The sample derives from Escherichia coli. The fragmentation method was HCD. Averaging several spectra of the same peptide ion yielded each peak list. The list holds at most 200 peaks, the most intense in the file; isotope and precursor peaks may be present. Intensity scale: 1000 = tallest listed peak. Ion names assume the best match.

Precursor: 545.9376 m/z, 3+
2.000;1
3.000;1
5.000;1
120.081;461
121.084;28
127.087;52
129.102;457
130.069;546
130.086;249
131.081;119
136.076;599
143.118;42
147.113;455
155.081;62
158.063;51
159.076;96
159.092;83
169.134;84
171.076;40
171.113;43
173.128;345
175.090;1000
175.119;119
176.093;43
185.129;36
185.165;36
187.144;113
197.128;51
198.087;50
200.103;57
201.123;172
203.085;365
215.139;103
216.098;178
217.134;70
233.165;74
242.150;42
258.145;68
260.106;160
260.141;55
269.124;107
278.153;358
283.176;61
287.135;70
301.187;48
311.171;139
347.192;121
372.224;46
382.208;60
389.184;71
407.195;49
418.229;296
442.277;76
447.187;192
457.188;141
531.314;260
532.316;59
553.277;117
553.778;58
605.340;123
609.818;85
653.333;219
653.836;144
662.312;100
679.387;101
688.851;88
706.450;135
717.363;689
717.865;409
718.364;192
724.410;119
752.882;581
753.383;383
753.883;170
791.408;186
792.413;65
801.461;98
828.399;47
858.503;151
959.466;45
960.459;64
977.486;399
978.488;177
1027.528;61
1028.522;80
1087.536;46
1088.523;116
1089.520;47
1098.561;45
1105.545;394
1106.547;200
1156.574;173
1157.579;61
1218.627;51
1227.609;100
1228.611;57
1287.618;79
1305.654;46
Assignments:
* 129.102 = y1-H2O
* 130.086 = y1-NH3
* 131.081 = int. AS-CO
* 147.113 = y1
* 159.076 = int. AS
* 159.092 = immonium W
* 173.128 = int. SI-CO
* 175.090 = a2
* 176.093 = a2 13C
* 198.087 = int. GAS-H2O
* 200.103 = int. AGA
* 201.123 = int. SI
* 203.085 = b2
* 216.098 = int. GAS
* 242.150 = int. IQ
* 260.106 = b3
* 260.141 = y2-H2O
* 278.153 = y2
* 287.135 = int. AGAS
* 389.184 = y3-H2O
* 407.195 = y3
* 553.277 = y8 2+
* 553.778 = y8 2+ 13C
* 609.818 = y9 2+
* 653.333 = y10 2+
* 653.836 = y10 2+ 13C
* 688.851 = y11 2+
* 717.363 = y12 2+
* 717.865 = y12 2+ 13C
* 718.364 = y12 2+ 13C2
* 752.882 = y13 2+
* 753.383 = y13 2+ 13C
* 753.883 = y13 2+ 13C2
* 791.408 = y6
* 792.413 = y6 13C
* 960.459 = y7-NH3
* 977.486 = y7
* 978.488 = y7 13C
* 1087.536 = y8-H2O
* 1088.523 = y8-NH3
* 1089.520 = y8-NH3 13C
* 1105.545 = y8
* 1106.547 = y8 13C
* 1218.627 = y9
* 1305.654 = y10
Ranked matches:
1. MAGASIQWLRDEMK: 0.99
Molecular formula: C70H114N20O21S2
Monoisotopic mass: 1634.7909 Da
Order taken from the database: L9-D11